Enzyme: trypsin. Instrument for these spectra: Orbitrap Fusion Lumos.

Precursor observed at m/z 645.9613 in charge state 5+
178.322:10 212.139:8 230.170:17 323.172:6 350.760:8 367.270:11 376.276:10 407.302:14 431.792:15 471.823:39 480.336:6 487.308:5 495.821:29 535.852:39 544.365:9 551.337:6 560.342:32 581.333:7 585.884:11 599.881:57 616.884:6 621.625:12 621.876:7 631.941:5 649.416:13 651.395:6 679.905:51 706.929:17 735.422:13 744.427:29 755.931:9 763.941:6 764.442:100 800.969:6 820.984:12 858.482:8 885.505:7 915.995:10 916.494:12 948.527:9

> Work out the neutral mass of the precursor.
Neutral mass = 5 × (m/z − 1.00728) = 3224.770 Da.

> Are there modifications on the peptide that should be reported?
Yes. Present: a TMT 6/10/11-plex tag on the N-terminus, a TMT 6/10/11-plex tag on K2, phosphorylation on S13, a TMT 6/10/11-plex tag on K18 and a TMT 6/10/11-plex tag on K19.

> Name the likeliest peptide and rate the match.
#1 (+229.16)-IK(+229.16)LEQQVDDLEGS(+79.97)LEQEK(+229.16)K(+229.16) | high

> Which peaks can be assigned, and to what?
230.170 [tag ion] | 350.760 [b2(2+)] | 367.270 [y2(2+)] | 376.276 [y1] | 407.302 [b3(2+)] | 431.792 [y3(2+)] | 471.823 [b4(2+)] | 487.308 [y4-NH3(2+)] | 495.821 [y4(2+)] | 535.852 [b5(2+)] | 551.337 [y5-H2O(2+)] | 560.342 [y5(2+)] | 599.881 [b6(2+)] | 616.884 [y6(2+)] | 649.416 [b7(2+)] | 651.395 [y7-H3PO4(2+)] | 679.905 [y8-H3PO4(2+)] | 706.929 [b8(2+)] | 744.427 [y9-H3PO4(2+)] | 755.931 [b9-NH3(2+)] | 764.442 [b9(2+)] | 800.969 [y10-H3PO4(2+)] | 820.984 [b10(2+)] | 858.482 [y11-H3PO4(2+)] | 885.505 [b11(2+)] | 915.995 [y12-H3PO4(2+)] | 916.494 [y12-H3PO4(2+) 13C] | 948.527 [b13-H3PO4(2+)]

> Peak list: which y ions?
y1, y2, y3, y4, y5 and y6.

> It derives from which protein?
Myosin-2 (Myh2, G3UW82), residues 1032 to 1050; it is shared, with other genes numbering 1.

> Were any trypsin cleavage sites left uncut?
Missed cleavages: 2; C-terminal to K2 and K18.